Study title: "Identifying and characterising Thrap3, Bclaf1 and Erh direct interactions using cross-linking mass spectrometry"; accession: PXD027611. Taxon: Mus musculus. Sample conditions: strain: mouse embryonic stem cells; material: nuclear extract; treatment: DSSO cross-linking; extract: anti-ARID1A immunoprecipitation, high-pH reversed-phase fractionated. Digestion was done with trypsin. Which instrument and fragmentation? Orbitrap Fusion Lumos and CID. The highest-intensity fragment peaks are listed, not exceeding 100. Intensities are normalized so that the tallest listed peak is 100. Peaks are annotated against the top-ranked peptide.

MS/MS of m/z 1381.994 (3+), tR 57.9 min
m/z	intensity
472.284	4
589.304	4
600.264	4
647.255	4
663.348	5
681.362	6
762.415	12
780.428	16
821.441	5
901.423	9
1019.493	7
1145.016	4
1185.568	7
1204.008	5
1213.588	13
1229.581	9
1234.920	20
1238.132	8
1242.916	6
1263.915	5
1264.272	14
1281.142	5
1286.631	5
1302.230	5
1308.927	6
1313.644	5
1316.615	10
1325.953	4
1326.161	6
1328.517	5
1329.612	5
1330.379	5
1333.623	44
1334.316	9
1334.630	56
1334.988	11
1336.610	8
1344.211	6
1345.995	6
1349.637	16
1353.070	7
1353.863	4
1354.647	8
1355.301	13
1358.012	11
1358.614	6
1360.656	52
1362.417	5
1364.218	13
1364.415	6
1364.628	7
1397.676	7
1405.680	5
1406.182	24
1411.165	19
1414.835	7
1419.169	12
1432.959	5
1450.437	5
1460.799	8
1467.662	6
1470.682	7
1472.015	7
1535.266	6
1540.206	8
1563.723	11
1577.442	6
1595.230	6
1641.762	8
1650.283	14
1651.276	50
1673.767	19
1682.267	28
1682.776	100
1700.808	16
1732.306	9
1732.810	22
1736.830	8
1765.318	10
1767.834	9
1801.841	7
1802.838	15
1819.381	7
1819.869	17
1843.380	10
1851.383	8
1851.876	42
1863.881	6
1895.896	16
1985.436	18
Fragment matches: 663.348 b8-H2O; 681.362 b8; 762.415 b9-H2O; 780.428 b9; 901.423 y16++; 1316.615 y12-NH3; 1333.623 y12; 1334.630 y12 isotope; 1360.656 p-CH4SO+++; 1397.676 b28-NH3++; 1406.182 b28++; 1411.165 y26++; 1470.682 y13; 1540.206 y28-NH3++; 1563.723 b31++; 1673.767 y31-H2O++; 1682.776 y31++; 1732.306 y32++; 1732.810 y32++ isotope; 1767.834 y33++; 1801.841 y16; 1802.838 y16 isotope; 1819.381 b36-H2O++; 1819.869 b36-NH3++; 1843.380 y35-NH3++; 1851.876 y35++; 1863.881 b37++; 1985.436 b39++
Top hit: SGPLSPAAVPGNQM[Oxidation]PPRPPSGQ[Deamidated]SDSIMHPSMNQSSIAQDR, 55%; SGPLSPAAVP[Oxidation]GNQMPPRPPSGQ[Deamidated]SDSIMHPSMNQSSIAQDR, 10%; anything else, 35%
Localization is not certain.
Measured neutral mass: 4142.960 Da